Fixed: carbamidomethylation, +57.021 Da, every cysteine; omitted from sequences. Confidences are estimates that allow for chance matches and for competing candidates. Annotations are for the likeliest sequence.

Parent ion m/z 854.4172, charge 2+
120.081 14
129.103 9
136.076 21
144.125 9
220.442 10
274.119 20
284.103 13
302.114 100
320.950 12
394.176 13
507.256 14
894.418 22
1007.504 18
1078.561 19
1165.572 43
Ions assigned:
  394.176 y3
  507.256 y4
  894.418 y8
  1007.504 y9
  1165.572 y11
  302.114 b2
  129.103 y1-H2O
  284.103 b2-H2O
  274.119 a2
Putative IDs:
#1 DWIQSALACGVLCSK - fairly high, 90%
Modifications: only the fixed ones; Calculated monoisotopic mass: 1706.8120 Da; Precursor mass error: +4.6 ppm; Explained intensity: 75%; Cleavages seen: 6 of 14; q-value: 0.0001; Source protein: P-type sodium-transporting ATPase4 (THAPSDRAFT_34487, B8C1L0)

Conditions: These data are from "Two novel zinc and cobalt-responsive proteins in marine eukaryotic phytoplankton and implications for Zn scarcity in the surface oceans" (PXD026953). Conditions of this sample: organism: Thalassiosira pseudonana; strain: CCMP1335; material: whole cells; treatment: zinc added (no cobalt); time: log phase; medium: EDTA-buffered trace metal seawater medium. enzyme=trypsin. The measurements were made on Q Exactive.